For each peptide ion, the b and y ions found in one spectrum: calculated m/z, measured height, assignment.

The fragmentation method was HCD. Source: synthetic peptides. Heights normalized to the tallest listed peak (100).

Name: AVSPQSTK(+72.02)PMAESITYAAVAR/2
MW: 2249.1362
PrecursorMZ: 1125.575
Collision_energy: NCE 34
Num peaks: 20
171.113 3 b2
175.119 6 y1
246.156 3 y2
258.145 3 b3
345.224 2 y3
416.262 3 y4
483.256 1 b5
487.299 4 y5
570.288 2 b6
650.362 2 y6
751.410 5 y7
864.494 1 y8
951.526 7 y9
1080.568 7 y10
1151.605 7 y11
1282.646 5 y12
1379.699 100 y13
1579.815 14 y14
1680.863 7 y15
1767.895 9 y16

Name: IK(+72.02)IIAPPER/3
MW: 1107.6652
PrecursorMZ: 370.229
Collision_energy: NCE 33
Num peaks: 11
175.119 47 y1
201.111 3 y3²⁺
249.637 17 y4²⁺
304.162 8 y2
314.207 96 b2
401.214 100 y3
427.292 54 b3
498.267 43 y4
540.376 6 b4
569.304 3 y5
611.413 1 b5

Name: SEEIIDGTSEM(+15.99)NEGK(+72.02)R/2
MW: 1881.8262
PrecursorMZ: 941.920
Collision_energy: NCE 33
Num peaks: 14
175.119 21 y1
217.082 58 b2
346.124 100 b3
432.257 17 y3
459.209 31 b4
561.299 4 y4
675.342 5 y5
712.820 3 y12²⁺
822.377 4 y6
1038.452 14 y8
1139.500 7 y9
1196.521 23 y10
1311.548 31 y11
1424.632 21 y12

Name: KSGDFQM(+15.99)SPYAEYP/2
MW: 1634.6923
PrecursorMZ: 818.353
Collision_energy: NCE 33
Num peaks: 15
116.071 100 y1
279.134 57 y2
388.183 8 b4
449.192 6 b8²⁺
479.214 3 y4
497.719 8 b9²⁺
579.250 10 b10²⁺
614.769 4 b11²⁺
663.310 10 b6
679.290 3 b12²⁺
810.345 10 b7
897.377 27 b8
1157.493 14 b10
1228.530 9 b11
1357.573 15 b12

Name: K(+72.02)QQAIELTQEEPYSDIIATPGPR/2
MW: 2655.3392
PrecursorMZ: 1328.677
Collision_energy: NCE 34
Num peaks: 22
175.119 6 y1
272.172 5 y2
329.182 66 b2
426.246 75 y4
457.241 53 b3
527.294 25 y5
528.278 51 b4
598.331 29 y6
641.362 24 b5
711.415 17 y7
770.404 14 b6
824.499 33 y8
883.488 7 b7
939.526 5 y9
1026.558 10 y10
1189.621 5 y11
1286.674 100 y12
1415.717 35 y13
1544.759 28 y14
1672.818 19 y15
1773.865 31 y16
1886.949 13 y17

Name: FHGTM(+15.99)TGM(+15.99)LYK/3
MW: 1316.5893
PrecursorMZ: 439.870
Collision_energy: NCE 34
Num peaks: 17
147.113 71 y1
285.135 100 b2
295.623 6 b5²⁺
310.176 83 y2
342.156 12 b3
346.147 2 b6²⁺
364.686 2 y6²⁺
374.658 2 b7²⁺
423.260 37 y3
443.204 37 b4
448.175 2 b8²⁺
570.296 20 y4
590.239 8 b5
627.317 48 y5
728.365 16 y6
748.308 8 b7
895.344 4 b8

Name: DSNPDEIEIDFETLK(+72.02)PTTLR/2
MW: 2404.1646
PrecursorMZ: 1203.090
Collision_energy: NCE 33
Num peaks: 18
175.119 18 y1
288.203 6 y2
317.109 6 b3
389.251 6 y3
529.189 5 b5
587.351 100 y5
658.231 11 b6
771.316 7 b7
787.467 41 y6
900.358 9 b8
900.551 14 y7
1001.599 28 y8
1130.642 16 y9
1277.710 36 y10
1392.737 56 y11
1505.821 33 y12
1634.864 40 y13
1747.948 11 y14

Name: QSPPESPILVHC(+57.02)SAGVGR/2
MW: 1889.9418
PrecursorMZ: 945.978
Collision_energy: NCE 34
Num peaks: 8
175.119 93 y1
232.140 13 y2
388.230 11 y4
459.267 12 y5
546.299 19 y6
706.330 44 y7
843.389 100 y8
942.457 95 y9

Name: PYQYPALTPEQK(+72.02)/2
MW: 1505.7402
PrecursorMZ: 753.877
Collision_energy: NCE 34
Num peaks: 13
261.123 45 b2
389.182 88 b3
476.235 5 y3
478.258 2 y8²⁺
552.245 12 b4
559.790 2 y9²⁺
573.288 100 y4
649.298 3 b5
674.336 17 y5
787.420 9 y6
858.457 6 y7
955.509 82 y8
1118.573 24 y9

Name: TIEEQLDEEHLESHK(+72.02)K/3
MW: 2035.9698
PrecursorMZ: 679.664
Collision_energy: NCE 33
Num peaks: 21
147.113 45 y1
215.139 99 b2
344.182 12 b3
347.229 64 y2
475.756 22 y7²⁺
484.288 19 y3
571.320 45 y4
604.799 17 y9²⁺
662.312 36 y10²⁺
700.362 43 y5
718.854 52 y11²⁺
782.884 15 y12²⁺
813.446 38 y6
847.405 53 y13²⁺
911.926 100 y14²⁺
950.505 57 y7
968.468 9 y15²⁺
1079.548 23 y8
1208.591 25 y9
1323.618 53 y10
1436.702 21 y11

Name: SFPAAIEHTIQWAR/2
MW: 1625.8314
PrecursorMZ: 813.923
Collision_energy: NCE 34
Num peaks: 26
175.119 27 y1
235.108 14 b2
246.156 9 y2
332.160 12 b3
403.198 6 b4
432.235 12 y3
456.246 8 y7²⁺
474.235 11 b5
520.767 3 y8²⁺
560.294 18 y4
577.309 5 y9²⁺
587.319 2 b6
612.828 17 y10²⁺
648.346 14 y11²⁺
673.378 24 y5
696.873 100 y12²⁺
770.407 4 y13²⁺
774.426 49 y6
853.420 2 b8
911.485 86 y7
1040.527 96 y8
1153.611 57 y9
1195.611 2 b11
1224.648 34 y10
1295.686 32 y11
1392.738 44 y12